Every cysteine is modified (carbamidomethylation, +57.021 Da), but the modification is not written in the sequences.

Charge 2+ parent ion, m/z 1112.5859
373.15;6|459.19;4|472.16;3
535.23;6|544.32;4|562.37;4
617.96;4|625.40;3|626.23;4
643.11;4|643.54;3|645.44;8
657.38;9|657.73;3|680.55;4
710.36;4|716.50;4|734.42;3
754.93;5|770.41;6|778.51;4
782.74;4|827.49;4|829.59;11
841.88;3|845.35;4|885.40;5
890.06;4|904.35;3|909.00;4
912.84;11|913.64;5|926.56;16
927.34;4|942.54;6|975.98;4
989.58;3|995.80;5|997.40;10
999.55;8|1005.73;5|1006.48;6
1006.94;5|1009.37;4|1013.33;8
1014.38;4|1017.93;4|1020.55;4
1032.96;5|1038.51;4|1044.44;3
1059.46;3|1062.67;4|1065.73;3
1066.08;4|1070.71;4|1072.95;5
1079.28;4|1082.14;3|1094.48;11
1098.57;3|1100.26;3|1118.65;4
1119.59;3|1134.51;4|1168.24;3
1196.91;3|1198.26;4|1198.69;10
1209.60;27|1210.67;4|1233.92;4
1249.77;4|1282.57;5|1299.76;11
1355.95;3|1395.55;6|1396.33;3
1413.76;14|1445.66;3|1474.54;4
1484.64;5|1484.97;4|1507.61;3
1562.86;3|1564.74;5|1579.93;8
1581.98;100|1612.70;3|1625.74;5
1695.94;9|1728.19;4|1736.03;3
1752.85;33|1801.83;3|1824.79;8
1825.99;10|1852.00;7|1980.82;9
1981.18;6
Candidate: CLVVGNPANTNAAILASASGVPK, 0.99
Monoisotopic mass: 2223.1682 Da | Mass error: -4.9 ppm | Matched intensity: 45% | Backbone bonds with an ion: 14 of 22 | From protein: Malate dehydrogenase (AB1Y20_012876, A0AB34IM00) | Location: 127-149 | Taxon: Prymnesium parvum | Precursor neutral mass: 2223.157 Da | Order not shown by the fragments: C1-V3, P7-A8, N11-A12, S17-S19, G20-V21, P22-K23
Peak annotations: y7 at 645.44; y8 at 716.50; y9 at 829.59; y10 at 942.54; y11 at 1013.33; y13 at 1198.69; y14 at 1299.76; y15 at 1413.76; y17 at 1581.98; y18 at 1695.94; y19 at 1752.85; y20 at 1852.00; y20^2+ at 926.56; b3 at 373.15; b4 at 472.16; b16 at 1579.93; b19 at 1824.79; b21 at 1980.82; y17-NH3 at 1564.74; b6-H2O at 625.40; b6-NH3 at 626.23; b10-NH3 at 1009.37; b16-NH3 at 1562.86; y11 isotope at 1014.38

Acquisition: Origin (species): Prymnesium parvum. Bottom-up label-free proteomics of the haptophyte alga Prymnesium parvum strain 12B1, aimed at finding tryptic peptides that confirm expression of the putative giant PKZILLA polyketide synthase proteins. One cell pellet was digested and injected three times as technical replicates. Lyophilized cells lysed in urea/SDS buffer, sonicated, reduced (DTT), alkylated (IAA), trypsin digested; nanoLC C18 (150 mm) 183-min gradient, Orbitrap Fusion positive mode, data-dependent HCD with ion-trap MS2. Sample conditions: strain: 12B1; material: lyophilized cell pellet; extract: tryptic peptides (urea/SDS lysate). The proteins underwent trypsin digestion. MS instrument: Orbitrap Fusion | fragmentation: CID. MS2 resolution: low (0.5 m/z tolerance).